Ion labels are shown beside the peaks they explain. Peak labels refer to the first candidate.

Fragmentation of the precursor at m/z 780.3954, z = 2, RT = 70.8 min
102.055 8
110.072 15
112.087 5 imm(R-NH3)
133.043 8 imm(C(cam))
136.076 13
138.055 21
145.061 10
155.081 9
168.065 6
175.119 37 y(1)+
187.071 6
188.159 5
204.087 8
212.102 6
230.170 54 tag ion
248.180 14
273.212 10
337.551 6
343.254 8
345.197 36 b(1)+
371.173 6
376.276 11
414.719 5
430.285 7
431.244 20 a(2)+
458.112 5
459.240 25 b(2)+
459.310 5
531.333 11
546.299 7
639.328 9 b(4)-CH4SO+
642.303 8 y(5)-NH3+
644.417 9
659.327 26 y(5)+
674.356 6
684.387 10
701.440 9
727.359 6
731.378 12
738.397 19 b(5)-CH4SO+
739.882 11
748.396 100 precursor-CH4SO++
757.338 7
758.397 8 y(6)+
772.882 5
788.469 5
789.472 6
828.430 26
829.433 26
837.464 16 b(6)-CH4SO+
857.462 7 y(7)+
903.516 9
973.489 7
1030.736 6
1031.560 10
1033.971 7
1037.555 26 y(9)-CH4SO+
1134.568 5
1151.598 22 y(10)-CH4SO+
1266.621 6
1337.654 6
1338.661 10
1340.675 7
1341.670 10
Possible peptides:
- (tmt)-DNPM(ox)VVPLC(cam)NR - very high, 99%
Modifications: a TMT 6/10/11-plex tag on the N-terminus, oxidation on M4 and carbamidomethylation on C9 | Explained intensity: 50% | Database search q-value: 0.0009 | Source protein: Valine--tRNA ligase (Vars1, Q9Z1Q9) | Residues: 654-664 | Protein's organism: Mus musculus | Residues whose order the peaks leave open: P3-M4, P7-N10

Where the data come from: The sample was prepared from Mus musculus. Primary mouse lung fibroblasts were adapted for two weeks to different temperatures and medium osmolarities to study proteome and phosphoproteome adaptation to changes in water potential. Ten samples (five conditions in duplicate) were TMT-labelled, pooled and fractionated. Experimental condition: material: primary lung fibroblasts; tmt channels: control, hypoosmotic, hyperosmotic, low temperature, high temperature (duplicates) mixed in one run. Proteins were proteolysed with trypsin. Fragment spectra were generated by HCD and measured on Q Exactive.